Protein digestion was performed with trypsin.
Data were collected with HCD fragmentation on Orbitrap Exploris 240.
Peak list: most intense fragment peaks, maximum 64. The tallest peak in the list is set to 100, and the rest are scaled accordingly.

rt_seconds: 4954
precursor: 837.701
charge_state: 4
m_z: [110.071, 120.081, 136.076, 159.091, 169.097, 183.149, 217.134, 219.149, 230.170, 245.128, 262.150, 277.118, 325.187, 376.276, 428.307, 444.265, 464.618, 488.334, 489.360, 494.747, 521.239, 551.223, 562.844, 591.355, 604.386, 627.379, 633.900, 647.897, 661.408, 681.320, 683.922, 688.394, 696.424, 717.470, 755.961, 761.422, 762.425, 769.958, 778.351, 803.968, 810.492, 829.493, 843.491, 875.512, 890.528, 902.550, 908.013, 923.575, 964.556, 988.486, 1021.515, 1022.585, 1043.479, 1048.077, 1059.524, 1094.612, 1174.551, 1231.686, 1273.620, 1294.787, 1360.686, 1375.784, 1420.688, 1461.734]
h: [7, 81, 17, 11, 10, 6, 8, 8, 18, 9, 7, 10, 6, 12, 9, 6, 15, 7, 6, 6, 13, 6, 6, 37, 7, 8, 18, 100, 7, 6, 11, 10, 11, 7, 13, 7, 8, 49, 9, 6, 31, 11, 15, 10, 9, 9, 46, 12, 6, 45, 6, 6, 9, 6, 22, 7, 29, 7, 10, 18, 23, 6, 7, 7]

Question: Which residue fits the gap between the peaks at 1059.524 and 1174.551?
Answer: The gap equals 115.027 and corresponds to aspartate (D), which has a residue mass of 115.027.

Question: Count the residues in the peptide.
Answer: Number of residues: 25.

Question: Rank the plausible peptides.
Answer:
* (tmt)-K(tmt)IHESAGLPFFEIFVDAPLNIC(cam)ESR - near certain

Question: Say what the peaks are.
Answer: 262.150 = y(2); 551.223 = y(4); 778.351 = y(6); 988.486 = y(8); 494.747 = y(8)++; 1059.524 = y(9); 1174.551 = y(10); 1273.620 = y(11); 1420.688 = y(12); 562.844 = b(6)++; 591.355 = b(7)++; 1294.787 = b(8); 647.897 = b(8)++; 696.424 = b(9)++; 464.618 = b(9)+++; 769.958 = b(10)++; 843.491 = b(11)++; 908.013 = b(12)++; 964.556 = b(13)++; 169.097 = internal AP; 217.134 = internal PF-CO; 245.128 = internal PF; 277.118 = internal FE; 325.187 = internal PLN; 521.239 = internal PFFE; 110.071 = imm(H); 120.081 = imm(F); 230.170 = intact tag

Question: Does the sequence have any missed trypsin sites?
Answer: 1, C-terminal to K1.